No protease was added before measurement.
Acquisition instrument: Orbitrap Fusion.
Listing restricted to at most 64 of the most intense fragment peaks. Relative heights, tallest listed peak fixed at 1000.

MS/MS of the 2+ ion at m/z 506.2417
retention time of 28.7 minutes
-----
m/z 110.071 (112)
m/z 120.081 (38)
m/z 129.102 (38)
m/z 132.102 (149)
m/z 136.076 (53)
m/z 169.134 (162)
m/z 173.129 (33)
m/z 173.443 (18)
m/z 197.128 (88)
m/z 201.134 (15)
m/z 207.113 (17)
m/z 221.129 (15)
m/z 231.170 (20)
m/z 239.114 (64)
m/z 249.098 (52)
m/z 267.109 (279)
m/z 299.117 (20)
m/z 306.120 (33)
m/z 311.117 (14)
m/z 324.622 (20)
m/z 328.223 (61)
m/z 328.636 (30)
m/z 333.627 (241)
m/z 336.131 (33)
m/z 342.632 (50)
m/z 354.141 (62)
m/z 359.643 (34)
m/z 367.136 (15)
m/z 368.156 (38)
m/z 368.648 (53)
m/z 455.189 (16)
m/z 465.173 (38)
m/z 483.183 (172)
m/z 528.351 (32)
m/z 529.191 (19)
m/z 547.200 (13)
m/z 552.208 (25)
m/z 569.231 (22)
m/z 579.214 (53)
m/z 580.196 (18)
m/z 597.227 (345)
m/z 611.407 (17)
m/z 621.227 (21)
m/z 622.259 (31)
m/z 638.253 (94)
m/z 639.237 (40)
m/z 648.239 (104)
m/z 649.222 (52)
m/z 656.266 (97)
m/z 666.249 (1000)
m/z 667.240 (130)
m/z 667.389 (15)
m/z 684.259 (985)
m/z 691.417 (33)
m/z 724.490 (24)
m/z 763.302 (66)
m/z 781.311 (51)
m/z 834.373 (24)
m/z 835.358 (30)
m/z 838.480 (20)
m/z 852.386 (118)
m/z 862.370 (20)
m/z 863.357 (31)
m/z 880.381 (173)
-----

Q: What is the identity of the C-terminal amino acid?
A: Residue: leucine or isoleucine (L/I).

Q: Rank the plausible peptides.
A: HESENSPVI
Chance of being right: 99%
Alternatives: nothing close

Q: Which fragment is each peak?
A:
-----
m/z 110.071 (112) [imm(H)]
m/z 120.081 (38) [unassigned]
m/z 129.102 (38) [unassigned]
m/z 132.102 (149) [y1]
m/z 136.076 (53) [unassigned]
m/z 169.134 (162) [int(PV-CO)]
m/z 173.129 (33) [unassigned]
m/z 173.443 (18) [unassigned]
m/z 197.128 (88) [int(PV)]
m/z 201.134 (15) [unassigned]
m/z 207.113 (17) [unassigned]
m/z 221.129 (15) [unassigned]
m/z 231.170 (20) [y2]
m/z 239.114 (64) [a2]
m/z 249.098 (52) [b2-H2O]
m/z 267.109 (279) [b2]
m/z 299.117 (20) [b5^2+]
m/z 306.120 (33) [unassigned]
m/z 311.117 (14) [unassigned]
m/z 324.622 (20) [unassigned]
m/z 328.223 (61) [y3]
m/z 328.636 (30) [unassigned]
m/z 333.627 (241) [b6-H2O^2+]
m/z 336.131 (33) [b3-H2O]
m/z 342.632 (50) [b6^2+]
m/z 354.141 (62) [b3]
m/z 359.643 (34) [unassigned]
m/z 367.136 (15) [unassigned]
m/z 368.156 (38) [unassigned]
m/z 368.648 (53) [unassigned]
m/z 455.189 (16) [a4]
m/z 465.173 (38) [b4-H2O]
m/z 483.183 (172) [b4]
m/z 528.351 (32) [unassigned]
m/z 529.191 (19) [unassigned]
m/z 547.200 (13) [unassigned]
m/z 552.208 (25) [unassigned]
m/z 569.231 (22) [a5]
m/z 579.214 (53) [b5-H2O]
m/z 580.196 (18) [b5-NH3]
m/z 597.227 (345) [b5]
m/z 611.407 (17) [unassigned]
m/z 621.227 (21) [unassigned]
m/z 622.259 (31) [unassigned]
m/z 638.253 (94) [unassigned]
m/z 639.237 (40) [unassigned]
m/z 648.239 (104) [unassigned]
m/z 649.222 (52) [unassigned]
m/z 656.266 (97) [a6]
m/z 666.249 (1000) [b6-H2O]
m/z 667.240 (130) [unassigned]
m/z 667.389 (15) [unassigned]
m/z 684.259 (985) [b6]
m/z 691.417 (33) [unassigned]
m/z 724.490 (24) [unassigned]
m/z 763.302 (66) [b7-H2O]
m/z 781.311 (51) [b7]
m/z 834.373 (24) [unassigned]
m/z 835.358 (30) [unassigned]
m/z 838.480 (20) [unassigned]
m/z 852.386 (118) [a8]
m/z 862.370 (20) [b8-H2O]
m/z 863.357 (31) [b8-NH3]
m/z 880.381 (173) [b8]
-----

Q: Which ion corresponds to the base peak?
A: That's b6-H2O at m/z 666.249, in other words the first 6 residues (HESENS), charge 1+ after loss of water.

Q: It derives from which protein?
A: Microtubule-associated protein RP/EB family member 3 (MAPRE3, Q9UPY8), residues 240 to 248.

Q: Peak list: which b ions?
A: b2, b3, b4, b5, b6, b7 and b8.